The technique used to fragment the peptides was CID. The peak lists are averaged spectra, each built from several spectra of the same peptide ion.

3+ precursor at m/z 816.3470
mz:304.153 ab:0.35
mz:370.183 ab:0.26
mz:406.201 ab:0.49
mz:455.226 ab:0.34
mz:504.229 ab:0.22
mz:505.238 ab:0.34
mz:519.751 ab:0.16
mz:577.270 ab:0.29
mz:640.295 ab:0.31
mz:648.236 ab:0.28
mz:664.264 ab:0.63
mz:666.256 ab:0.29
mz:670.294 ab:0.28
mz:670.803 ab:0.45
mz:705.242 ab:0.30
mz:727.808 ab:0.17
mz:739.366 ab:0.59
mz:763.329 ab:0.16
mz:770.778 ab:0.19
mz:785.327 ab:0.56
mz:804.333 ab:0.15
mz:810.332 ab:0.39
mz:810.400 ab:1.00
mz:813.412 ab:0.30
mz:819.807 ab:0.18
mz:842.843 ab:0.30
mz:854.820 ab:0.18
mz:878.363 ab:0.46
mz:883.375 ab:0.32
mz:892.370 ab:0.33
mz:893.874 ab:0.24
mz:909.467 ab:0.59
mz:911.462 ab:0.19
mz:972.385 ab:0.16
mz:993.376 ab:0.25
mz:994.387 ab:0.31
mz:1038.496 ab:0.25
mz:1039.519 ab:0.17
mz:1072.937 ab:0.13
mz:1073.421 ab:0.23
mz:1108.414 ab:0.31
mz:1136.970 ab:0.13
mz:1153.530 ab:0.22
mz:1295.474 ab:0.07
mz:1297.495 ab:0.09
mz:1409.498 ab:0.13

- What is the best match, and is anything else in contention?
  RPEDAAVAVEDGEDDDVC[Carbamidomethyl]EAER
Conf.: 99%

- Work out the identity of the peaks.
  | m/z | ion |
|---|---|
| 304.15 | y2 |
| 370.18 | b7²⁺ |
| 455.23 | b9²⁺ |
| 504.23 | y4 |
| 519.75 | b10²⁺ |
| 577.27 | b11²⁺ |
| 640.30 | b6 |
| 664.26 | y5 |
| 670.29 | b13²⁺ |
| 670.80 | b13²⁺ iso1 |
| 705.24 | y12²⁺ |
| 727.81 | b14²⁺ |
| 739.37 | b7 |
| 763.33 | y6 |
| 785.33 | b15²⁺ |
| 810.33 | p-H2O³⁺ |
| 810.40 | b8 |
| 842.84 | b16²⁺ |
| 854.82 | y15²⁺ |
| 878.36 | y7 |
| 883.38 | b17-H2O²⁺ |
| 892.37 | b17²⁺ |
| 909.47 | b9 |
| 972.39 | b18²⁺ |
| 993.38 | y8 |
| 994.39 | y8 iso1 |
| 1038.50 | b10 |
| 1108.41 | y9 |
| 1136.97 | b21²⁺ |
| 1153.53 | b11 |
| 1409.50 | y12 |

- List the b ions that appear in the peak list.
  b6, b7, b8, b9, b10, b11, b13, b14, b15, b16, b17, b18 and b21.